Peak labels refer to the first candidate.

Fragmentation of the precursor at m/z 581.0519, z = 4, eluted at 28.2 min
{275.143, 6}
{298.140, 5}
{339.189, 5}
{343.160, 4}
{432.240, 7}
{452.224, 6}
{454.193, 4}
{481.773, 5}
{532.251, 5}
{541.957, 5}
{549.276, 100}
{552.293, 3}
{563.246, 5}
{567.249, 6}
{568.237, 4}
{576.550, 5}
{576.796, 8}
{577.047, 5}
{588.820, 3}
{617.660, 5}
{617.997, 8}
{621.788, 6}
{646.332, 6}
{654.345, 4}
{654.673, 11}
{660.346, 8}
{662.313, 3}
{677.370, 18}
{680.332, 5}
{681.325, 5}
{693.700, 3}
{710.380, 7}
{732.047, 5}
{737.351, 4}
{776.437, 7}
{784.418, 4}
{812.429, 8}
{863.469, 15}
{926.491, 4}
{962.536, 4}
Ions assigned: y5++ (275.14); y6++ (339.19); b3 (343.16); y8++ (432.24); y4 (452.22); b4-NH3 (454.19); y9++ (481.77); y5-NH3 (532.25); y15+++ (541.96); y5 (549.28); b5-H2O (567.25); b5-NH3 (568.24); prec-H2O++++ (576.55); prec-NH3++++ (576.80); prec-NH3++++ M+1 (577.05); y11++ (588.82); y17+++ (617.66); y17+++ M+1 (618.00); b11-H2O++ (621.79); y12++ (646.33); y18+++ (660.35); y6 (677.37); b12++ (680.33); b6-NH3 (681.33); y13++ (710.38); b7-H2O (737.35); y7 (776.44); y15++ (812.43); y8 (863.47); y9 (962.54)
Match: QDVQNLGFKDDVVSVKPGYGR [secure]
Chemical formula: C102H161N29O33
Monoisotopic mass: 2320.1812 Da
Explained intensity: 86%
Backbone bonds with an ion: 12 of 20
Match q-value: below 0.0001
Protein match: Large ribosomal subunit protein bL9 (rplI, A0A444VSQ4)
Residues: 7-27
Order not shown by the fragments: Q1-V3, N5-L6, G7-F8, D11-V12, G18-R21

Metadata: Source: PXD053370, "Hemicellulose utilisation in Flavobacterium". Organism(s): Flavobacterium sp. F52. Conditions of this sample: strain: DSM2064 (UW101); material: whole cells; medium: minimal A medium with xyloglucan. The enzyme used for digestion was trypsin. Instrument for these spectra: Orbitrap Fusion.